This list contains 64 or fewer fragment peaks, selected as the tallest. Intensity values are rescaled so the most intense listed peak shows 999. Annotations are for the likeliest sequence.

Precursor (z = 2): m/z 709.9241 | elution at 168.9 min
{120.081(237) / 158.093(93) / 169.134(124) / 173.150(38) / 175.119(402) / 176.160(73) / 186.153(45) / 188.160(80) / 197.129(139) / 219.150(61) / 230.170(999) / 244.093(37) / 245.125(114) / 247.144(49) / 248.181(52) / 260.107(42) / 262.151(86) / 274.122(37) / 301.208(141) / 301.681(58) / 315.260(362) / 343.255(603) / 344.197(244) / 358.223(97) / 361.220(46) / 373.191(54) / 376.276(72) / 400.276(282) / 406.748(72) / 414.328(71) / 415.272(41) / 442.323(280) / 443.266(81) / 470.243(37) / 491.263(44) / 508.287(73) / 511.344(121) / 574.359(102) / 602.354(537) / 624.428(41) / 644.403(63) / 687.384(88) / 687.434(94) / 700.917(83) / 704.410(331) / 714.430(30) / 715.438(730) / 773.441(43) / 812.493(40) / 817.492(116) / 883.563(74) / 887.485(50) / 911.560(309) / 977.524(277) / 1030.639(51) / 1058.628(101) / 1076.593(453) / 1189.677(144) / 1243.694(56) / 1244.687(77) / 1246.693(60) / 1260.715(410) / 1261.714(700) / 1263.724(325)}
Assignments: y1 (175.119) | y2 (262.151) | y3 (361.220) | y4 (508.287) | y6 (704.410) | y7 (817.492) | y8 (977.524) | y9 (1076.593) | b1 (343.255) | b2 (442.323) | b3 (602.354) | b4 (715.438) | b5 (812.493) | b6 (911.560) | b7 (1058.628) | y1-NH3 (158.093) | y2-NH3 (245.125) | y3-NH3 (344.197) | y4-NH3 (491.263) | y6-NH3 (687.384) | a1 (315.260) | a2 (414.328) | a3 (574.359) | a6 (883.563) | a7 (1030.639) | p-H2O 2+ (700.917) | internal PV-CO (169.134) | internal PV (197.129) | internal VF-CO (219.150) | internal VF (247.144) | internal VC[+57.0215] (260.107) | internal C[+57.0215]L (274.122) | internal VC[+57.0215]L (373.191) | internal PVFV (443.266) | internal VC[+57.0215]LP (470.243) | imm(F) (120.081) | whole tag (230.170)
Hits:
1. [+229.1629]-LVC[+57.0215]LPVFVSR | confident, 99%
Modified residues: a TMT 6/10/11-plex tag on the N-terminus and carbamidomethylation on C3
Molecular formula: C63[13C]4H112N15[15N]O15S
Error: +1.3 ppm
Bonds covered: 9 of 9
From protein: Ester hydrolase C11orf54 (C11orf54, Q9H0W9)
Position in protein: 247-256
Taxon: Homo sapiens
Order taken from the database: none

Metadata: The analysed material came from Homo sapiens. Sample details: material: lung tissue; clinical group: never-smoker lung adenocarcinoma without EGFR or ALK alteration; extract: tryptic peptides, high-pH reversed-phase fraction, global proteome; fraction: 7. The sample was digested using trypsin. Spectra from Q Exactive, fragmentation method HCD.